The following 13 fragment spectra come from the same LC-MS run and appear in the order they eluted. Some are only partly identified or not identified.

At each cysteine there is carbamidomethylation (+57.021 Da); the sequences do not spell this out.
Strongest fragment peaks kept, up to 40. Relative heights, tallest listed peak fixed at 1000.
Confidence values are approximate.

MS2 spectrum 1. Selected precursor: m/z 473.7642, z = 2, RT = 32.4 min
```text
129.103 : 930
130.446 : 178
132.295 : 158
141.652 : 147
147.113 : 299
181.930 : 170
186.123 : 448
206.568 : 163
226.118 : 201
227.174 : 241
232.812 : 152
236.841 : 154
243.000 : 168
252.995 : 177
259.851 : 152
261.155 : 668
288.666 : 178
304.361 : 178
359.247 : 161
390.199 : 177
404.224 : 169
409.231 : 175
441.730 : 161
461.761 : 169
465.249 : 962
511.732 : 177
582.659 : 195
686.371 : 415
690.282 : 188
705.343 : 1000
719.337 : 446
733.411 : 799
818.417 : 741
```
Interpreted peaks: [(147.113, "y1"), (261.155, "y2"), (390.199, "y3"), (705.343, "y6"), (818.417, "y7"), (686.371, "b6"), (129.103, "y1-18"), (465.249, "parent-17^2")]
Sequence: KIDSLENK 85%; anything else 15%
Cleavages seen: 5 of 7
Neutral mass: 945.514 Da

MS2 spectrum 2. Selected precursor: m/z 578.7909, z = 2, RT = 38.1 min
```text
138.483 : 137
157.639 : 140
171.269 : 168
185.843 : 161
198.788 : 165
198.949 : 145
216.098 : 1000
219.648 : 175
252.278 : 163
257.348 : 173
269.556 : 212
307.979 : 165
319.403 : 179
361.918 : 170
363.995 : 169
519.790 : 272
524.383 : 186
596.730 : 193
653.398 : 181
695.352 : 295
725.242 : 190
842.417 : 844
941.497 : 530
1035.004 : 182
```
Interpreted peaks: [(695.352, "y6"), (842.417, "y7"), (941.497, "y8"), (216.098, "b2")]
Sequence: SQVFAQHPDK 60%; anything else 40%
Neutral mass: 1155.567 Da

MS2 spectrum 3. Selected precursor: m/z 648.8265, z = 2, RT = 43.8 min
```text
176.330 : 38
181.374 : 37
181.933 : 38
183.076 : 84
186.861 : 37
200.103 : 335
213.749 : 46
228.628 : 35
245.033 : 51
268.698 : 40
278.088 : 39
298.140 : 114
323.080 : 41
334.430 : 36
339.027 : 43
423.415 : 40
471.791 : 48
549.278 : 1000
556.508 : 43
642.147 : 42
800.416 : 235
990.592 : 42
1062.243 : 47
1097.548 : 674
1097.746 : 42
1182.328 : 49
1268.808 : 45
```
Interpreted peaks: [(800.416, "y6"), (1097.548, "y9"), (549.278, "y9^2"), (200.103, "b2"), (183.076, "b2-17"), (298.140, "int. PAE")]
Sequence: AQPAEPQAEK[Succinyl]K 35%; AQPAEPQAEKK[Succinyl] 15%; anything else 50%
Neutral mass: 1295.638 Da

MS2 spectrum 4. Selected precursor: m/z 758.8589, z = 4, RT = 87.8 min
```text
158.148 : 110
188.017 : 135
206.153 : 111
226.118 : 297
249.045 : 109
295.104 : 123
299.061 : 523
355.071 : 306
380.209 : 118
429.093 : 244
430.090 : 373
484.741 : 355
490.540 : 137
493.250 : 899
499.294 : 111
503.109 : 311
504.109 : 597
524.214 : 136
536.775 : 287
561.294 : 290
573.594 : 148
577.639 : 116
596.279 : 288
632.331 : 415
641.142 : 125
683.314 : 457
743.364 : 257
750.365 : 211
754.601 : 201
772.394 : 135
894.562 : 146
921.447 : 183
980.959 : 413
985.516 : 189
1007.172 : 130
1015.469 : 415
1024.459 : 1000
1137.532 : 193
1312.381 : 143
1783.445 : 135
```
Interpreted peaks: [(561.294, "y5"), (632.331, "y6"), (985.516, "y9"), (493.250, "y9^2"), (536.775, "y10^2"), (921.447, "y17^2"), (380.209, "b4"), (596.279, "b10^2"), (573.594, "b15^3"), (980.959, "b17^2"), (1024.459, "b18^2"), (683.314, "b18^3"), (743.364, "y7-17"), (484.741, "y9-17^2"), (226.118, "b3-17"), (1015.469, "b18-18^2"), (754.601, "parent-17^4")]
Sequence: GKGHFDTGYK[Succinyl]SGVHM[Oxidation]IESPQQAEDVAK 75%; GK[Succinyl]GHFDTGYKSGVHM[Oxidation]IESPQQAEDVAK 10%
Neutral mass: 3031.406 Da

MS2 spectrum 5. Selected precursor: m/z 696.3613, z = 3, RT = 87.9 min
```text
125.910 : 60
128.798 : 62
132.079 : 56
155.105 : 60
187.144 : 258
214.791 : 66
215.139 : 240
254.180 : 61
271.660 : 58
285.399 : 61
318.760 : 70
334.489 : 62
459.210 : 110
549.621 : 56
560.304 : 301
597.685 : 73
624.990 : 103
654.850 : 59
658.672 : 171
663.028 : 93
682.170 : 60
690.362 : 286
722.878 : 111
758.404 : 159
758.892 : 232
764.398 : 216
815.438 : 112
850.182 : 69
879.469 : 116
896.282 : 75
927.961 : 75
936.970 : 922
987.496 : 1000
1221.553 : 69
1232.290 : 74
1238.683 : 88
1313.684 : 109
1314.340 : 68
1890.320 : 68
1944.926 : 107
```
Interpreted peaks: [(560.304, "y5"), (722.878, "y11^2"), (758.404, "y12^2"), (879.469, "y14^2"), (936.970, "y15^2"), (624.990, "y15^3"), (987.496, "y16^2"), (658.672, "y16^3"), (215.139, "b2"), (459.210, "b4"), (764.398, "b12^2"), (927.961, "y15-18^2"), (187.144, "a2"), (690.362, "parent-18^3")]
Sequence: ITDEIAHLKYK[Succinyl]DPQSTK 60%; ITDEIAHLK[Succinyl]YKDPQSTK 25%; anything else 15%
Neutral mass: 2086.062 Da

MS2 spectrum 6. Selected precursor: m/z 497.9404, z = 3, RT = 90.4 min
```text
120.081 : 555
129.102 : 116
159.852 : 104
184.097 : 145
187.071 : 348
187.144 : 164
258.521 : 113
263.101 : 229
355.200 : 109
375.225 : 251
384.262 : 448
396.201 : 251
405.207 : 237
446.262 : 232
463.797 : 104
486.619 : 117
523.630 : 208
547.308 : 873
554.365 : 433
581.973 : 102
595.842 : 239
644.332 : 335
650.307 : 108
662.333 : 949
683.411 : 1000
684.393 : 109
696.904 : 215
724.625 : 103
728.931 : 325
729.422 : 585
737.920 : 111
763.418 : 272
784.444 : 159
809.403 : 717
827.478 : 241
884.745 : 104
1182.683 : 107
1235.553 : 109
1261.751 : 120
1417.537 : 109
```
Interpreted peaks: [(375.225, "y2"), (446.262, "y3"), (547.308, "y4"), (662.333, "y5"), (809.403, "y6"), (405.207, "y6^2"), (384.262, "b4"), (554.365, "b6"), (683.411, "b7"), (644.332, "y5-18"), (396.201, "y6-18^2"), (187.071, "int. GE"), (120.081, "Imm-F")]
Sequence: KAIAIGEFDTAKK[Succinyl] 70%; KAIAIGEFDTAK[Succinyl]K 30%
Neutral mass: 1490.799 Da

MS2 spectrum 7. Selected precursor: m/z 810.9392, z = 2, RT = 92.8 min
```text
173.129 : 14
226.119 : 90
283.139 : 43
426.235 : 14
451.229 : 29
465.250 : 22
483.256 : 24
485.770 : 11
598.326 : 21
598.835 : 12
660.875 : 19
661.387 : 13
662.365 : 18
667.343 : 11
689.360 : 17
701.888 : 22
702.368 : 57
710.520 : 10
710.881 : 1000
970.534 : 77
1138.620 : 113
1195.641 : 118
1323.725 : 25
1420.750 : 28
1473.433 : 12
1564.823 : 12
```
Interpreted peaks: [(689.360, "y5"), (970.534, "y8"), (485.770, "y8^2"), (1138.620, "y10"), (1195.641, "y11"), (598.326, "y11^2"), (1420.750, "y13"), (710.881, "y13^2"), (426.235, "b4"), (483.256, "b5"), (702.368, "y13-17^2"), (465.250, "b5-18"), (173.129, "a2"), (226.119, "int. PQ"), (283.139, "int. PQG"), (451.229, "int. PQGPA")]
Sequence: SLPQGPAPAIK[Succinyl]ANTR 90%
Cleavages seen: 5 of 14
Neutral mass: 1619.864 Da

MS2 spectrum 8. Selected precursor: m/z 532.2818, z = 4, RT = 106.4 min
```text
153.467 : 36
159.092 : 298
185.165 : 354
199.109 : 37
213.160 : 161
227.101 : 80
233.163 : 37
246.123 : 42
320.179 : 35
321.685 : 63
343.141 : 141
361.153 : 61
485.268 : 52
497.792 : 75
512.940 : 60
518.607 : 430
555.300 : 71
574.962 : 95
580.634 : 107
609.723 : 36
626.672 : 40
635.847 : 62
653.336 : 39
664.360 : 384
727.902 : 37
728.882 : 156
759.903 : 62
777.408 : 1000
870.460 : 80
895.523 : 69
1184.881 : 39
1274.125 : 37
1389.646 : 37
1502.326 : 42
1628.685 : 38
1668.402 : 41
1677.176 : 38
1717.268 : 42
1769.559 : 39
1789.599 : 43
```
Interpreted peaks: [(497.792, "y7^2"), (635.847, "y9^2"), (664.360, "y10^2"), (728.882, "y11^2"), (777.408, "y12^2"), (518.607, "y12^3"), (580.634, "y13^3"), (213.160, "b2"), (185.165, "a2"), (199.109, "int. PE-28"), (227.101, "int. PE"), (343.141, "int. SSW-18"), (361.153, "int. SSW"), (159.092, "Imm-W")]
Sequence: VLSSWPEGFEVHK[Succinyl]NLKR 50%; VLSSWPEGFEVHKNLK[Succinyl]R 50%
Neutral mass: 2125.098 Da

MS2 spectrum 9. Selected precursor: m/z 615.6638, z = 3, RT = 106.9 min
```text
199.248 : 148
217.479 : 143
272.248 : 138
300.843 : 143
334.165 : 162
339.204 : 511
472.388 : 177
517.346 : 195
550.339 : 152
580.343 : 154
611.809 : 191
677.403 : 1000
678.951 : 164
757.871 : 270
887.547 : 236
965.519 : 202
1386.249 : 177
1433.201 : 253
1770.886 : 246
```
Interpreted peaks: [(580.343, "y6"), (677.403, "y7"), (339.204, "y7^2"), (887.547, "y9")]
Sequence: [Acetyl]-SSNAQVK[Succinyl]TPLPPAPAPK 60%; anything else 40%
Neutral mass: 1843.970 Da

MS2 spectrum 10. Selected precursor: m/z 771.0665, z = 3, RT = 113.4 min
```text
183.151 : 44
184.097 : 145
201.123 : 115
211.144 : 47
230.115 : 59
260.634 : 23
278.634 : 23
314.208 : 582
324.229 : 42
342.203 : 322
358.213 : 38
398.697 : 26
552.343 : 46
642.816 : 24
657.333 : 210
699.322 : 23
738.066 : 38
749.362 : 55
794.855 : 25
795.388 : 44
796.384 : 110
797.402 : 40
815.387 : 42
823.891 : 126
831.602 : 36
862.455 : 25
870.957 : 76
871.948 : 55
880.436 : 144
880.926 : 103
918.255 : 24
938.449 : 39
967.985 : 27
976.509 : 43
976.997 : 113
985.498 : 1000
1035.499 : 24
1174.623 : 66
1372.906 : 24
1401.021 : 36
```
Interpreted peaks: [(230.115, "y2"), (358.213, "y3"), (699.322, "y6"), (796.384, "y7"), (398.697, "y7^2"), (795.388, "y14^2"), (823.891, "y15^2"), (880.436, "y16^2"), (985.498, "y18^2"), (657.333, "y18^3"), (342.203, "b2"), (552.343, "b4"), (815.387, "y15-17^2"), (976.509, "y18-18^2"), (976.997, "y18-17^2"), (201.123, "a1"), (314.208, "a2"), (183.151, "int. IP-28"), (211.144, "int. IP"), (324.229, "int. IPL")]
Sequence: K[Succinyl]IPLLGPTLEDHTPPEDKPN 90%
Cleavages seen: 8 of 19
Neutral mass: 2310.178 Da

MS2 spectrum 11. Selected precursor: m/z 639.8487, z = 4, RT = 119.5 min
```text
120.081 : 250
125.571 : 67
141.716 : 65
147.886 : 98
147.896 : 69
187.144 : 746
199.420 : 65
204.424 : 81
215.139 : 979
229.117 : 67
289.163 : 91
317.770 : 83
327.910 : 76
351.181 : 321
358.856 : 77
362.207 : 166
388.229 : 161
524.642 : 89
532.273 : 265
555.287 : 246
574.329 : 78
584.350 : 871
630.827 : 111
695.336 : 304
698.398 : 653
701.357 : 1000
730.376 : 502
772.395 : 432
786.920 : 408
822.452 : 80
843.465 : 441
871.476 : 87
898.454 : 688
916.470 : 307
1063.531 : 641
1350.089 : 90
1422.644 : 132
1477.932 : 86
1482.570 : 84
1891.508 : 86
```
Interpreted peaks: [(701.357, "y6"), (351.181, "y6^2"), (772.395, "y7"), (871.476, "y8"), (229.117, "b2"), (695.336, "b6"), (730.376, "b13^2"), (786.920, "b14^2"), (843.465, "b15^2")]
Sequence: DLTHVEPPKDLDVILVAPK[Succinyl]GSGR 90%
Cleavages seen: 7 of 22
Neutral mass: 2555.366 Da

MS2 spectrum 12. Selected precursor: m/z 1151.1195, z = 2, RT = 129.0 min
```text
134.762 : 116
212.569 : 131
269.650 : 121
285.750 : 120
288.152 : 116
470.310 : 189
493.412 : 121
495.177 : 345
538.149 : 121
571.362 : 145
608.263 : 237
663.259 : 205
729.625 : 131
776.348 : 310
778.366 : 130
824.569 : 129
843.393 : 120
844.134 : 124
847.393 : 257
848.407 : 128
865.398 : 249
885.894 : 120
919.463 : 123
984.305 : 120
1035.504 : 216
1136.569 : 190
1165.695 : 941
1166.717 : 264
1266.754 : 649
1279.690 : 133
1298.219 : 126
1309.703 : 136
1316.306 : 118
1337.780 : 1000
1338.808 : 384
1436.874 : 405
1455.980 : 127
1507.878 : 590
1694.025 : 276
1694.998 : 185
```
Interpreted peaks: [(470.310, "y4"), (571.362, "y5"), (1165.695, "y10"), (1266.754, "y11"), (1337.780, "y12"), (1436.874, "y13"), (1507.878, "y14"), (1694.025, "y16"), (495.177, "b4"), (608.263, "b5"), (865.398, "b8"), (1035.504, "b10"), (1136.569, "b11"), (776.348, "b7-18"), (847.393, "b8-18")]
Sequence: DYTDISVAVATPK[Succinyl]GLVTPVVR 90%
Cleavages seen: 9 of 20
Neutral mass: 2300.224 Da

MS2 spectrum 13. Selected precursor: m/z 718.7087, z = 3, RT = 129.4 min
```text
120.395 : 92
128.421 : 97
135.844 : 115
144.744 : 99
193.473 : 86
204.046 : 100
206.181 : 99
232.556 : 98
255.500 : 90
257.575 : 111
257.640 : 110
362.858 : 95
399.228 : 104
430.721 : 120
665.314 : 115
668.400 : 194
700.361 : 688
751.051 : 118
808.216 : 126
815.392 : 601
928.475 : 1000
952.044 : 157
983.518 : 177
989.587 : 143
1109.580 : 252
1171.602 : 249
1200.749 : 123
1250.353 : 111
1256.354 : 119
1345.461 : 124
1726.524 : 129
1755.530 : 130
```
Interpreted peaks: [(700.361, "y6"), (815.392, "y7"), (928.475, "y8"), (1171.602, "y11"), (399.228, "b3"), (668.400, "b6"), (983.518, "b8"), (1109.580, "b10-18")]
Sequence: GIK[Succinyl]GLVWEGSVLDPEEGIR 90%
Cleavages seen: 6 of 18
Neutral mass: 2153.104 Da

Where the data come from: Sample organism: Saccharomyces cerevisiae. The study maps lysine succinylation of proteins in purified mitochondria of Saccharomyces cerevisiae. Mitoplasts from wild type and an LSC1 deletion strain (succinyl-CoA ligase subunit) were analysed in biological triplicates, with anti-succinyllysine enrichment and a protein background aliquot. Mitoplast proteins acetone-precipitated, reduced, alkylated, trypsin-digested, oxidised with H2O2, C18 SPE; 5% kept for protein background, 95% enriched with anti-succinyllysine antibody resin; LC-MS/MS on LTQ Orbitrap Elite. Experimental condition: material: mitochondria (mitoplasts); genotype: wild type; extract: anti-succinyllysine enrichment. Proteolysis was carried out with trypsin. Instrument: LTQ Orbitrap Elite (fragmentation by HCD).